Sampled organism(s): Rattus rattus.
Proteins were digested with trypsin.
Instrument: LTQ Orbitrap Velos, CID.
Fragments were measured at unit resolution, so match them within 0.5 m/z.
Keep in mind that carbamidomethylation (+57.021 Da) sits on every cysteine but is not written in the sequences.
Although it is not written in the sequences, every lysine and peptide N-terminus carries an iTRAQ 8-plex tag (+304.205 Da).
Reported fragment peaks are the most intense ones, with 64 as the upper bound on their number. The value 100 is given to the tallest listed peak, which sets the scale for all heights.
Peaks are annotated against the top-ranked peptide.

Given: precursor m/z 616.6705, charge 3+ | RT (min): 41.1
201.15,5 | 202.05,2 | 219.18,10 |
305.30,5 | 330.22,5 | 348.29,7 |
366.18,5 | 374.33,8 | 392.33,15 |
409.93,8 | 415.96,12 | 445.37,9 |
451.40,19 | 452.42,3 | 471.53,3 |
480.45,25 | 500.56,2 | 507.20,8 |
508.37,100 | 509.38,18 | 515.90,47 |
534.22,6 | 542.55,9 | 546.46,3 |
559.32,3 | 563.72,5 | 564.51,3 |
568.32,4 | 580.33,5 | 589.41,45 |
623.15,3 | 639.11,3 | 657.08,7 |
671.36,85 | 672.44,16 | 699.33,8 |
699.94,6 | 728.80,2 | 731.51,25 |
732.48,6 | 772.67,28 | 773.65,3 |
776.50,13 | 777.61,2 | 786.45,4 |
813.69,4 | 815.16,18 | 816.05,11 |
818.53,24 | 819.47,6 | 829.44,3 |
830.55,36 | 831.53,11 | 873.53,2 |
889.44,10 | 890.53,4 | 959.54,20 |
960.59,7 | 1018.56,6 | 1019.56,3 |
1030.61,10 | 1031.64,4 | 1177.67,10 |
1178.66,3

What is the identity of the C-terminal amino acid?
Lysine [K].

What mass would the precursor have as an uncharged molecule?
Taking the proton mass 1.00728 off the m/z and then multiplying by 3 gives 1846.990 Da.

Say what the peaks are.
y(1) +K at 451.40 | y(2) +G at 508.37 | y(3) +Y at 671.36 | y(4) +M(ox) at 818.53 | y(4)²⁺ at 409.93 | y(5) +A at 889.44 | y(5)²⁺ at 445.37 | y(6) +E at 1018.56 | y(7)²⁺ +V at 559.32 | b(1) +S at 392.33 | b(4) +PEL at 731.51 | b(5) +V at 830.55 | b(5)²⁺ at 415.96 | b(6) +E at 959.54 | b(6)²⁺ at 480.45 | b(7) +A at 1030.61 | b(7)²⁺ at 515.90 | b(8) +M(ox) at 1177.67 | b(8)²⁺ at 589.41 | b(10)²⁺ +YG at 699.33 | b(8)-H2O²⁺ at 580.33 | y(1) isotope at 452.42 | y(2) isotope at 509.38 | y(3) isotope at 672.44 | b(4) isotope at 732.48 | y(4) isotope at 819.47 | b(5) isotope at 831.53 | y(5) isotope at 890.53 | b(6) isotope at 960.59 | y(6) isotope at 1019.56 | b(7) isotope at 1031.64 | b(8) isotope at 1178.66

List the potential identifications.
{"SPELVEAM(ox)YGK": 0.99}

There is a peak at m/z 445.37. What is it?
m/z 445.37 corresponds to y(5)²⁺, i.e. the last 5 residues (AMYGK), charge 2+.

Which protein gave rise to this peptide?
Ataxin-10 (Atxn10, Q9ER24, Rattus norvegicus), residues 227 to 237.